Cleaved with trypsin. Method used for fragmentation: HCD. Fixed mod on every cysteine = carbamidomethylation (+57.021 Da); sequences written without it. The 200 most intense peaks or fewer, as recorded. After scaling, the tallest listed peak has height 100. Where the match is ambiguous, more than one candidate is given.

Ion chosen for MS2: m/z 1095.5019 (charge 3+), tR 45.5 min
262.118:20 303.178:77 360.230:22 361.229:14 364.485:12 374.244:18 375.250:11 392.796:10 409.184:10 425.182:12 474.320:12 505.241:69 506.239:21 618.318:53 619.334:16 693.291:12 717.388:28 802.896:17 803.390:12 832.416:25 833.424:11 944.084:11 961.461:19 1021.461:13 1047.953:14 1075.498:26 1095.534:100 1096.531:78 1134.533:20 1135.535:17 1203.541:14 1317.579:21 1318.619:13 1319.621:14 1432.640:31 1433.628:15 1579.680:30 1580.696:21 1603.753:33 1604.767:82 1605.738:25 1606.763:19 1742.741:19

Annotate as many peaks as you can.
262.118 int. FN
303.178 y2
409.184 int. FNF
425.182 int. NFY
505.241 y4
618.318 y5
693.291 b6
717.388 y6
832.416 y7
833.424 y7 13C
961.461 y8
1021.461 b9
1075.498 y9
1134.533 b10
1135.535 b10 13C
1203.541 y10
1317.579 y11
1432.640 y12
1579.680 y13
1580.696 y13 13C
1742.741 y14

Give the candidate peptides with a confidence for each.
NVNSYDLTNIFNFYFDNQNEDVISDQR
Probability: 0.99

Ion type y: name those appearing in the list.
y2, y4, y5, y6, y7, y8, y9, y10, y11, y12, y13 and y14.

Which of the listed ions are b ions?
b6, b9 and b10.

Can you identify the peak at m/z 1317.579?
At m/z 1317.579 the ion is y11, which denotes the last 11 residues (NQNEDVISDQR), charge 1+.

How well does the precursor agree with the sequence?
Theoretical m/z 1095.4971; mass error +4.4 ppm.